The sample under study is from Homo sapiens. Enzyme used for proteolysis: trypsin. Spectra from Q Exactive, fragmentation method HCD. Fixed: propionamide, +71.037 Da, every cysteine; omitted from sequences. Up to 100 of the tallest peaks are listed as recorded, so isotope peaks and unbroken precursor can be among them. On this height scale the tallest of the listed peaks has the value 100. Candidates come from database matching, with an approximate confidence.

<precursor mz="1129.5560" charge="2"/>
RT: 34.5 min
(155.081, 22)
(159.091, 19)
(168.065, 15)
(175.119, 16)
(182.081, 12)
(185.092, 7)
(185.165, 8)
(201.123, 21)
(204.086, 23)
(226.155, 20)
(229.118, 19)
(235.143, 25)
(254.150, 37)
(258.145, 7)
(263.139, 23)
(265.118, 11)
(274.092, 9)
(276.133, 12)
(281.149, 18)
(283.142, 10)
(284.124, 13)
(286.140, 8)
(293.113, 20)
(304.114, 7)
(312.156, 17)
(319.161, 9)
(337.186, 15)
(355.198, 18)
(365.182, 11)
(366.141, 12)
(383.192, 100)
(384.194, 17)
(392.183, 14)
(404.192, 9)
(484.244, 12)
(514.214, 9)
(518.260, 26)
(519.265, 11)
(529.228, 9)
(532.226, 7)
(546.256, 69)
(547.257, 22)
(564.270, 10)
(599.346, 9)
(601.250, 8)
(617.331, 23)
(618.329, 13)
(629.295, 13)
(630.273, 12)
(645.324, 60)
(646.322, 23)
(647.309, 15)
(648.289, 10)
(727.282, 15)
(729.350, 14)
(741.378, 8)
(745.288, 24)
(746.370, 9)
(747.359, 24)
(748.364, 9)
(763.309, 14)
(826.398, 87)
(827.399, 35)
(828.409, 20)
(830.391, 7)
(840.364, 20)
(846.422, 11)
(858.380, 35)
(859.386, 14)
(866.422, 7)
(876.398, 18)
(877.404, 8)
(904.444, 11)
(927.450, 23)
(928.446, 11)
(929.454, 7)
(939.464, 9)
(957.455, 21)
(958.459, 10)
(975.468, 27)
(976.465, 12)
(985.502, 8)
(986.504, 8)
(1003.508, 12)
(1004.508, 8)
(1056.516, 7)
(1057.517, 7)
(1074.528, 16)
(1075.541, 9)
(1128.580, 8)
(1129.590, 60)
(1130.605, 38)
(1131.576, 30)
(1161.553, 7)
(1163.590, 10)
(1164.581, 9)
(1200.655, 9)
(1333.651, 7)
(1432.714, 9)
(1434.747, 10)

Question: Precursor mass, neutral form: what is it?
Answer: 2257.097 Da. Working: subtract the proton mass 1.00728 from the m/z, then multiply by 2.

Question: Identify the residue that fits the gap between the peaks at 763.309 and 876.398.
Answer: Between the peaks lies a gap of 113.089, matching leucine or isoleucine (L/I), for which the residue mass is 113.084.

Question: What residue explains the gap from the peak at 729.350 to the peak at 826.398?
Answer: Taking the difference yields 97.048, in agreement with proline (P), residue mass 97.053.

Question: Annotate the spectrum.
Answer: y(1)+ +Y 182.081, y(2)+ +V 281.149, y(6)+ 729.350, y(7)+ +P 826.398, y(8)+ +T 927.450, b(2)+ +EV 229.118, b(5)+ +TSD 532.226, b(8)+ +SGS 763.309, b(9)+ +I 876.398, b(10)+ +V 975.468, b(11)+ +V 1074.528, b(12)+ +S 1161.553, b(15)+ +GLT 1432.714, y(2)-H2O+ 263.139, b(3)-H2O+ 312.156, b(5)-H2O+ 514.214, b(6)-H2O+ 601.250, b(8)-H2O+ 745.288, b(9)-H2O+ 858.380, b(10)-H2O+ 957.455, b(11)-H2O+ 1056.516, a(2)+ 201.123, int. PGV 254.150, int. GSI 258.145, int. GVE 286.140, int. TSD 304.114, int. TPGV 355.198, int. PGVE 383.192, int. VEY 392.183, int. PGVEY 546.256, int. PGVEYV 645.324, int. PGVE 13C 384.194, int. PGVEY 13C 547.257, int. PGVEYV 13C 646.322, y(7)+ 13C 827.399, y(7)+ 13C2 828.409, b(9)-H2O+ 13C 859.386, b(9)+ 13C 877.404, y(8)+ 13C 928.446, y(8)+ 13C2 929.454, b(10)-H2O+ 13C 958.459, b(10)+ 13C 976.465, b(11)-H2O+ 13C 1057.517, b(11)+ 13C 1075.541

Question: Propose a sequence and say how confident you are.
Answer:
1. EVTSDSGSIVVSGLTPGVEYVY (0.99)

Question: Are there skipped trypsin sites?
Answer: Missed cleavages: none.

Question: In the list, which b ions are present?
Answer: b2, b5, b8, b9, b10, b11, b12 and b15.